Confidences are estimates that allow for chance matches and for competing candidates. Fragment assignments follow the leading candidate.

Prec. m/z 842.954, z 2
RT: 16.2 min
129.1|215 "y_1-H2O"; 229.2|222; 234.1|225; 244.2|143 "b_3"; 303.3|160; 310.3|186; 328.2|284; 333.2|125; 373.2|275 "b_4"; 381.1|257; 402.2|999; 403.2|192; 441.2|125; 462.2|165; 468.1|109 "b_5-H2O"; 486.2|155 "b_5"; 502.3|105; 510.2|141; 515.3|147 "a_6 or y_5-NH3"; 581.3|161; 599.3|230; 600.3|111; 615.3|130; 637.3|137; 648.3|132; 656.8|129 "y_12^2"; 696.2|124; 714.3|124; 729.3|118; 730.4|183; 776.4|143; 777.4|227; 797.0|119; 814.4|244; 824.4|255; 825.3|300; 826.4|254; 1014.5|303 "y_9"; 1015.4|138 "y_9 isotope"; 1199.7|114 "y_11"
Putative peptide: SGVEIGKPTHFTVNAK - 0.90
PTMs: none
Bonds covered: 4 of 15
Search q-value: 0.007
Precursor neutral mass: 1683.893 Da
Order taken from the database: S1-V3, G6-K7, P8-K16

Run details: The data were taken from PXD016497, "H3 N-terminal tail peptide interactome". This one is from Xenopus laevis. The sample: material: egg extract; extract: biotinylated H3.3 N-terminal tail peptide pull-down, streptavidin beads. The digest was prepared with trypsin. Instrument: Orbitrap Fusion, HCD. Fragment tolerance: 0.5 m/z.